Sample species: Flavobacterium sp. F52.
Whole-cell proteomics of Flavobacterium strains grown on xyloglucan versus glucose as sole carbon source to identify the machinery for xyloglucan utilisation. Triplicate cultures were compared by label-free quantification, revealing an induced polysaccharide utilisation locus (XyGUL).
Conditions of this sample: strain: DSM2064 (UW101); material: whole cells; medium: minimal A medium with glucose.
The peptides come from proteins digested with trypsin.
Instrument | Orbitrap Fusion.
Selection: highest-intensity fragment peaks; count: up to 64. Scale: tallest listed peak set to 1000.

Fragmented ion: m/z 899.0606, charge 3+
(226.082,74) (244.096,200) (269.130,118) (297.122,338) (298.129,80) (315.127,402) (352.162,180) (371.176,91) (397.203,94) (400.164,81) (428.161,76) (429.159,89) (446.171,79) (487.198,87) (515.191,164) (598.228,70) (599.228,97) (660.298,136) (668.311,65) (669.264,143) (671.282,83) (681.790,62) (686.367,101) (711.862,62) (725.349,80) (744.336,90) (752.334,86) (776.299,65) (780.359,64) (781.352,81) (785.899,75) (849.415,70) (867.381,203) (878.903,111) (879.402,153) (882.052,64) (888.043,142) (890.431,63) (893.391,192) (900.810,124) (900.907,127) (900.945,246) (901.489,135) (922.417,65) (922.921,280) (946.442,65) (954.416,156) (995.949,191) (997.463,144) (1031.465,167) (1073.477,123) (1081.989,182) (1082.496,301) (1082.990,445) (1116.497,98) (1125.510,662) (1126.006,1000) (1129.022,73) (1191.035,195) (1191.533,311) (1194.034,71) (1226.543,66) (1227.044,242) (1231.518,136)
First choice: ENAMSTAFSHIFQGGYSSGYYSYK
ID confidence: very strong, 99%
Calculated mass: 2694.1697 Da
Precursor mass error: -3.6 ppm
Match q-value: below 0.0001
Neutral mass: 2694.160 Da
Assigned peaks:
(226.082,74)[b(2)-H2O+] (244.096,200)[b(2)+] (269.130,118)[?] (297.122,338)[b(3)-H2O+] (298.129,80)[?] (315.127,402)[b(3)+] (352.162,180)[?] (371.176,91)[?] (397.203,94)[y(3)+] (400.164,81)[?] (428.161,76)[b(4)-H2O+] (429.159,89)[?] (446.171,79)[b(4)+] (487.198,87)[?] (515.191,164)[b(5)-H2O+] (598.228,70)[?] (599.228,97)[?] (660.298,136)[b(12)-NH3++] (668.311,65)[?] (669.264,143)[?] (671.282,83)[y(12)-H2O++] (681.790,62)[?] (686.367,101)[?] (711.862,62)[?] (725.349,80)[?] (744.336,90)[?] (752.334,86)[b(14)-H2O++] (776.299,65)[?] (780.359,64)[y(6)+] (781.352,81)[b(15)-NH3++] (785.899,75)[?] (849.415,70)[?] (867.381,203)[y(7)+] (878.903,111)[y(15)++] (879.402,153)[y(15)++ iso1] (882.052,64)[?] (888.043,142)[?] (890.431,63)[?] (893.391,192)[precursor-NH3+++] (900.810,124)[?] (900.907,127)[?] (900.945,246)[?] (901.489,135)[?] (922.417,65)[y(16)++] (922.921,280)[?] (946.442,65)[?] (954.416,156)[y(8)+] (995.949,191)[y(17)++] (997.463,144)[?] (1031.465,167)[y(18)++] (1073.477,123)[y(19)-NH3++] (1081.989,182)[y(19)++] (1082.496,301)[y(19)++ iso1] (1082.990,445)[y(19)++ iso2] (1116.497,98)[y(20)-H2O++] (1125.510,662)[y(20)++] (1126.006,1000)[y(20)++ iso1] (1129.022,73)[?] (1191.035,195)[y(21)++] (1191.533,311)[y(21)++ iso1] (1194.034,71)[?] (1226.543,66)[y(22)++] (1227.044,242)[?] (1231.518,136)[y(11)+]